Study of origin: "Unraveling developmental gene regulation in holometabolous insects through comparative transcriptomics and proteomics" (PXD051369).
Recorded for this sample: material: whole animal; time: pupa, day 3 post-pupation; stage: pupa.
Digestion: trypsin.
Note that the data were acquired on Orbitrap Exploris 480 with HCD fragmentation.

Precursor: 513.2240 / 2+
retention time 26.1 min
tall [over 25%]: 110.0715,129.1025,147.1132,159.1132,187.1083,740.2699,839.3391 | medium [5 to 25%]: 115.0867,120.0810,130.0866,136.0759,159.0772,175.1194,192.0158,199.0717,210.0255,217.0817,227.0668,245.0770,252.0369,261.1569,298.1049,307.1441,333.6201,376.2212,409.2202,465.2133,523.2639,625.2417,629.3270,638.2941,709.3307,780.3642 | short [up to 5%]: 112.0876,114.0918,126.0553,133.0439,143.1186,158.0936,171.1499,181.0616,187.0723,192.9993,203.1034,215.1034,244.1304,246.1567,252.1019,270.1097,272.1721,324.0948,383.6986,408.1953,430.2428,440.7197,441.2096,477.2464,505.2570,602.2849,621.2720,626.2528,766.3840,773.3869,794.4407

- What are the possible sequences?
  SVVDC[Carbamidomethyl]GTC[Carbamidomethyl]K (0.99)

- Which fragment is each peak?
  y(1) = 147.1132; y(2) = 307.1441; y(3) = 408.1953; y(4) = 465.2133; y(5) = 625.2417; y(6) = 740.2699; y(7) = 839.3391; b(2) = 187.1083; y(1)-H2O = 129.1025; y(1)-NH3 = 130.0866; a(2) = 159.1132; internal GT = 159.0772; internal VD = 215.1034; imm(C(cam)) = 133.0439

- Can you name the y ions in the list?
  y1, y2, y3, y4, y5, y6 and y7.

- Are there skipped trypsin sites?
  None present.